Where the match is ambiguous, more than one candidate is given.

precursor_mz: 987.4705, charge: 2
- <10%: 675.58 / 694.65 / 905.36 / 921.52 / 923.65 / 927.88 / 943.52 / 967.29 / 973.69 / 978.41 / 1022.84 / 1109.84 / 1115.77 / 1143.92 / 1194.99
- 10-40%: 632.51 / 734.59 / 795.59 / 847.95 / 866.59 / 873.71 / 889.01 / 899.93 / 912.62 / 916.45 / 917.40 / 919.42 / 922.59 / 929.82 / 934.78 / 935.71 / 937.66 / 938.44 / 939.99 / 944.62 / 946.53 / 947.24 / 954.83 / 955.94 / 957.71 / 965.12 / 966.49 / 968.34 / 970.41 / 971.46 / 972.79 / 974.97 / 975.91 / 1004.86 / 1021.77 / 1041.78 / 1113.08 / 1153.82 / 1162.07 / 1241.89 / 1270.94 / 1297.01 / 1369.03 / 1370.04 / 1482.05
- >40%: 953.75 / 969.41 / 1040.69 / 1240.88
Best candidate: YEAELQSLSSAYNELEK (0.99)
Chemical formula: C86H132N20O33; Calculated monoisotopic mass: 1972.9266 Da; Explained intensity: 45%; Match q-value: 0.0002; Stretches of unproven order: Y1-E4, N13-K17
Matched peaks: y5 at 632.51 | b6 at 734.59 | y6 at 795.59 | y7 at 866.59 | b8 at 934.78 | b8 iso1 at 935.71 | y8 at 953.75 | y8 iso1 at 954.83 | b9 at 1021.77 | y9 at 1040.69 | y9 iso1 at 1041.78 | y10 at 1153.82 | y11 at 1240.88 | y11 iso1 at 1241.89 | y12 at 1369.03 | y12 iso1 at 1370.04 | y13 at 1482.05

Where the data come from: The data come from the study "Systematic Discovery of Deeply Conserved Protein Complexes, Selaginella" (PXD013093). Sampled organism(s): Selaginella moellendorffii. The enzyme used for digestion was trypsin. The mass spectrometer used for acquisition was Orbitrap Fusion Lumos. Expect fragment mass errors of up to 0.5 m/z.